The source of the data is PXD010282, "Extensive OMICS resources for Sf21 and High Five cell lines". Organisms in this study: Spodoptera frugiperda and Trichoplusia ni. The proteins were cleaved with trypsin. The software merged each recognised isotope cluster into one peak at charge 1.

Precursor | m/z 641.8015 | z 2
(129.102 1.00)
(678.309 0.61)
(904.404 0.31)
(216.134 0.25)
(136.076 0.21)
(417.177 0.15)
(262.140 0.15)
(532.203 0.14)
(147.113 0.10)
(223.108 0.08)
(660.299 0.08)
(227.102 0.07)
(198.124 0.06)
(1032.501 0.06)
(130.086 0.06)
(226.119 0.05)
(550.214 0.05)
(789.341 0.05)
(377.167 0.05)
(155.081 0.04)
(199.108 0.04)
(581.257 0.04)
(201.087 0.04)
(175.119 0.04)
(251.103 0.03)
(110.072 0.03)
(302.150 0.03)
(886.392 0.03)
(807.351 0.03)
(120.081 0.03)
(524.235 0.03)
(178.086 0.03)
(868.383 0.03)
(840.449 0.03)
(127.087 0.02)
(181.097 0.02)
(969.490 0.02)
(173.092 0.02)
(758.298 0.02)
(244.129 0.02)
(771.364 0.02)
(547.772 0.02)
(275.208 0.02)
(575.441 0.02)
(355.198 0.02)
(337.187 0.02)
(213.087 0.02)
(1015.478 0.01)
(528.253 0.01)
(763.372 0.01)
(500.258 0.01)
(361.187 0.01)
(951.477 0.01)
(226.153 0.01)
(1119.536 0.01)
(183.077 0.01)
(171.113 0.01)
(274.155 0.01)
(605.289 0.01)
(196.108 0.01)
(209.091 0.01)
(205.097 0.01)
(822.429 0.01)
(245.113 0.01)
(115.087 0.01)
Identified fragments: y1 +K at 147.113; y2 +D at 262.140; y3 +D at 377.167; y4 +F at 524.235; y5 +G at 581.257; y6 +P at 678.309; y7 +E at 807.351; y8 +P at 904.404; y9 +K at 1032.501; y10 +S at 1119.536; b2 +YS at 251.103; b5 +KPE at 605.289; y1-H2O at 129.102; y1-NH3 at 130.086; y2-H2O at 244.129; y2-NH3 at 245.113; y6-H2O at 660.299; y7-H2O at 789.341; y8-H2O at 886.392; y9-NH3 at 1015.478; b3-H2O at 361.187; a2 at 223.108; int. PG-CO at 127.087; int. PG at 155.081; int. SK-H2O at 198.124; int. PE-CO at 199.108; int. GF at 205.097; int. PE-H2O at 209.091; int. SK at 216.134; int. KP at 226.153; int. PE at 227.102; int. PGF at 302.150; int. KPE-H2O at 337.187; int. KPE at 355.198; int. PGFD at 417.177; int. PGFDD at 532.203; immonium F at 120.081; immonium Y at 136.076
Plausible peptides:
- YSKPEPGFDDK (99%)
Mods: none
Molecular formula: C58H83N13O20
Theoretical neutral mass: 1281.5877 Da
Precursor error: +0.6 ppm
Matched intensity: 87%
Protein's organism: Spodoptera frugiperda
Residues whose order the peaks leave open: none